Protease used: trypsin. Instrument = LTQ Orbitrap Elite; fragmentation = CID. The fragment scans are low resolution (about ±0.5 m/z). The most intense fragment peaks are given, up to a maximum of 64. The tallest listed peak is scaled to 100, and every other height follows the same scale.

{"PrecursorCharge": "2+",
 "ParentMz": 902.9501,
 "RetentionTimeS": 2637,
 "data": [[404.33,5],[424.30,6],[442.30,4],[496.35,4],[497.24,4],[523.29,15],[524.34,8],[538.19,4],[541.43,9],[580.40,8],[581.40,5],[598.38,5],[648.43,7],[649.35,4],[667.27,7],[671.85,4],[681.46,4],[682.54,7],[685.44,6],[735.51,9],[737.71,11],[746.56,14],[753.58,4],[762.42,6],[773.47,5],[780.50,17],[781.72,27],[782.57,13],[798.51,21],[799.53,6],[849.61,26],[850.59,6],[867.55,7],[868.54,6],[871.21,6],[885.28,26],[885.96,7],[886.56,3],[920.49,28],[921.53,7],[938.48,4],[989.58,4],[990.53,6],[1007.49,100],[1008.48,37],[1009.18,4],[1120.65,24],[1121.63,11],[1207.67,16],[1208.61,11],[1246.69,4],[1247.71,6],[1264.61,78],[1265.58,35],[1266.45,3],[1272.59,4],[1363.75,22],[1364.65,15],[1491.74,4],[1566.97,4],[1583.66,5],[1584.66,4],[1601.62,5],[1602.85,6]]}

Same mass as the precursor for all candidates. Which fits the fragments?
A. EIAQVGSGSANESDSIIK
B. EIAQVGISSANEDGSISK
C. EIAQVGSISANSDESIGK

Answer: C
A count of matched b and y ions gives 12 for A, 16 for B and 22 for C.

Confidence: 99%
Peak annotations: y4 at 404.33, b4-H2O at 424.30, b4 at 442.30, b5-H2O at 523.29, b5 at 541.43, b6-H2O at 580.40, b6 at 598.38, y6 at 648.43, y14²⁺ at 682.54, b7 at 685.44, y7 at 735.51, y15-H2O²⁺ at 737.71, y15²⁺ at 746.56, b8-H2O at 780.50, b8 at 798.51, b8 isotope at 799.53, y8 at 849.61, y8 isotope at 850.59, b9-H2O at 867.55, y9 at 920.49, y9 isotope at 921.53, b10-H2O at 938.48, y10-H2O at 989.58, y10-NH3 at 990.53, y10 at 1007.49, y10 isotope at 1008.48, y11 at 1120.65, y11 isotope at 1121.63, y12 at 1207.67, y12 isotope at 1208.61, y13-H2O at 1246.69, y13-NH3 at 1247.71, y13 at 1264.61, y13 isotope at 1265.58, b13 at 1272.59, y14 at 1363.75, y14 isotope at 1364.65, y15 at 1491.74